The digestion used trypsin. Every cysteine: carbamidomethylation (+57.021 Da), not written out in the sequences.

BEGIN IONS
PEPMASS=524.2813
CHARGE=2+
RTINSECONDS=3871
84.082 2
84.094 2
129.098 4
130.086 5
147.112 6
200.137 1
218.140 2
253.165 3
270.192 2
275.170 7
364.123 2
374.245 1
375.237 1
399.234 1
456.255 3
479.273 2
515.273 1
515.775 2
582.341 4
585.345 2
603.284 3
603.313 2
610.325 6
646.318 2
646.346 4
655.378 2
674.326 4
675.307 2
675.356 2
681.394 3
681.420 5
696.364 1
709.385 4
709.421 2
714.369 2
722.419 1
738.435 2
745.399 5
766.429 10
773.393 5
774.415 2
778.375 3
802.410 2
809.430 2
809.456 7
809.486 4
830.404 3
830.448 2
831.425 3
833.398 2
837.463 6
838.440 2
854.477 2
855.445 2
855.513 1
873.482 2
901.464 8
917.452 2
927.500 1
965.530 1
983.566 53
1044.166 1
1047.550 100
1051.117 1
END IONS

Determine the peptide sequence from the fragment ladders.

The precursor is at m/z 524.2813, its charge is 2+, and its neutral mass is 1046.548 Da.

For the y series, read from the C-terminus and start from water plus a proton (19.018):
y1 147.112: +128.094 = K
y 275.170: +128.058 = possibly Q, or A + G (order not shown)
y 374.245: +99.075 = V
y 778.375: +404.130 = an unassigned stretch
Last y -> MH+ (whole peptide): 269.18 = possibly L/I + R (order not shown)

b-ion series, N-terminus onward, starting at 1.007 (a proton):
b2 270.192: +269.185 = possibly L/I + R (order not shown)
b3 399.234: +129.042 = E
b4 456.255: +57.021 = G
b5 603.284: +147.029 = M(+15.99)
b6 674.326: +71.042 = A
b7 773.393: +99.067 = V
b8 830.404: +57.011 = G
From the last b ion to the whole peptide (MH+, less water): 199.14 = possibly A + K (order not shown)

Across the two ladders, b 830.404 to the complement of y 147.112: 71.05 = A

The steps fix <269.185>EGM[Oxidation]AVGAK, where a mass stands for residues that they leave open.

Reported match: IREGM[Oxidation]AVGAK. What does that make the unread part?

269.185 Da is IR, whose residues add up to 269.185.
Total: 1046.554 Da calculated, 1046.548 Da from the precursor.

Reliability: very high
Interpreted peaks: {"901.464": "b9", "275.170": "y3", "147.112": "y1", "610.325": "b6-CH4SO", "773.393": "b7", "130.086": "y1-NH3", "745.399": "a7", "674.326": "b6", "830.404": "b8", "253.165": "b2-NH3", "778.375": "y8", "456.255": "b4", "603.284": "b5", "515.775": "precursor-NH3^2+", "917.452": "y9-NH3", "270.192": "b2", "200.137": "y2-H2O", "399.234": "b3", "515.273": "precursor-H2O^2+", "374.245": "y4"}